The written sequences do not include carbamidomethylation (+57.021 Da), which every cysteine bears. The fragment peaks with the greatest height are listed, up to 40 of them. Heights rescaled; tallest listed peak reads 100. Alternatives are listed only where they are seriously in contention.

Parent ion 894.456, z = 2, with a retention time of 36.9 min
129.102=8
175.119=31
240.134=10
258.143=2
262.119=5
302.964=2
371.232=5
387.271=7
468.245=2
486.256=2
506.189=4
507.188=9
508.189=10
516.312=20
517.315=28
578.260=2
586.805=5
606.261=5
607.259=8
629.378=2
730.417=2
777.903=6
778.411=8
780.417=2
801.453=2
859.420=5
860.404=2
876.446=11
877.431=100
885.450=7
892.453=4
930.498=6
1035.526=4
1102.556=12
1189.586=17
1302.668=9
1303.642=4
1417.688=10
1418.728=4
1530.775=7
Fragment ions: 175.119 [y1]; 387.271 [y3]; 629.378 [y6]; 730.417 [y7]; 801.453 [y8]; 930.498 [y9]; 1102.556 [y11]; 1189.586 [y12]; 1302.668 [y13]; 1417.688 [y14]; 1530.775 [y15]; 258.143 [b2]; 371.232 [b3]; 486.256 [b4]; 240.134 [b2-H2O]; 468.245 [b4-H2O]; 885.450 [parent-H2O 2+]
Ranking: {"EKLDLSGDEATGANIVR": "99%"}
Modifications: none; Calculated monoisotopic mass: 1786.9061 Da; Explained intensity: 34%; Bond coverage: 11 of 16; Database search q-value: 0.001; Neutral mass: 1786.897 Da; Termini: one end was not made by the enzyme

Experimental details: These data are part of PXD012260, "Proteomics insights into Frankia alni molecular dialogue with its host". Sample species: Frankia alni ACN14a. Conditions of this sample: strain: ACN14a. Digestion of the proteins employed trypsin. Acquisition was done on Q Exactive.